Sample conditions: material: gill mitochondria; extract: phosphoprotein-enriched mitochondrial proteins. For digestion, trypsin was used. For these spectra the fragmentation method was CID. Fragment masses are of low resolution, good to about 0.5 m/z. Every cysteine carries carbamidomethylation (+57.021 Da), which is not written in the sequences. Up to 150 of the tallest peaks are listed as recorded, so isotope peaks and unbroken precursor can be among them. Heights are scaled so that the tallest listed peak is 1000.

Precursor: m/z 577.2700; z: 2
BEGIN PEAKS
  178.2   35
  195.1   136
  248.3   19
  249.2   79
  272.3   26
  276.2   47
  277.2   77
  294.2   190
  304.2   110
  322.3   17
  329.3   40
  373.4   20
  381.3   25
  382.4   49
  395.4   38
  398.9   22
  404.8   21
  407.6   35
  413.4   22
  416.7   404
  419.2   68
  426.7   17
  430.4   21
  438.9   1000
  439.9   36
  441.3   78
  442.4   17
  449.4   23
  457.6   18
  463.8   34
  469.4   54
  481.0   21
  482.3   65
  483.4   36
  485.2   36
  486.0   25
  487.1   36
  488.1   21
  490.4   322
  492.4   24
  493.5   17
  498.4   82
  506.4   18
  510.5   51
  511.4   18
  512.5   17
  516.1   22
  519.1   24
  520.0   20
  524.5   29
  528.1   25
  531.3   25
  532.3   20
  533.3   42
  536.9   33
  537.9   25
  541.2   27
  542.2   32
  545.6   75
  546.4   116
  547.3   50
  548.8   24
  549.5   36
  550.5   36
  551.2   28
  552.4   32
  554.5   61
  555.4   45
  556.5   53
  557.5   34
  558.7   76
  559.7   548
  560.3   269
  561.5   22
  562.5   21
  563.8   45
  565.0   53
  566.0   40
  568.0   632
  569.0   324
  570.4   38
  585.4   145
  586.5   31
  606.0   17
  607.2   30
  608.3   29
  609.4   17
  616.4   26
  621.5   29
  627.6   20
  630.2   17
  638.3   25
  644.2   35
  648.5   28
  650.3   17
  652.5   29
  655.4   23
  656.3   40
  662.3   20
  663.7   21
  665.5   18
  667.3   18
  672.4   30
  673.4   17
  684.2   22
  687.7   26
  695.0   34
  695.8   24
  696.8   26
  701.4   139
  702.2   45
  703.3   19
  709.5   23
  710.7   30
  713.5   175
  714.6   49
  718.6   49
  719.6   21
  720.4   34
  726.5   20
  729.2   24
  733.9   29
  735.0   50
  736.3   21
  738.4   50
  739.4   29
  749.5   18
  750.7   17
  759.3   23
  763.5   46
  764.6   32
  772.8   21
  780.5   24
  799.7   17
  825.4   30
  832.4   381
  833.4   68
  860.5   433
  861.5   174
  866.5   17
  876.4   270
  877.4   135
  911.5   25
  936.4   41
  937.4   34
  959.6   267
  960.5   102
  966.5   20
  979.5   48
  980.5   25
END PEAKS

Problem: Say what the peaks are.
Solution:
329.3 y3
832.4 y8
416.7 y8^2
490.4 y9^2
419.2 b4
607.2 b6
738.4 b7
825.4 b8
304.2 b3-H2O
294.2 a3
568.0 parent-H2O^2
739.4 b7 M+1
833.4 y8 M+1

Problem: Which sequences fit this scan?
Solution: SSFPSTMSPGR - 0.99

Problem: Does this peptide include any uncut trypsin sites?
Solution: Zero missed sites.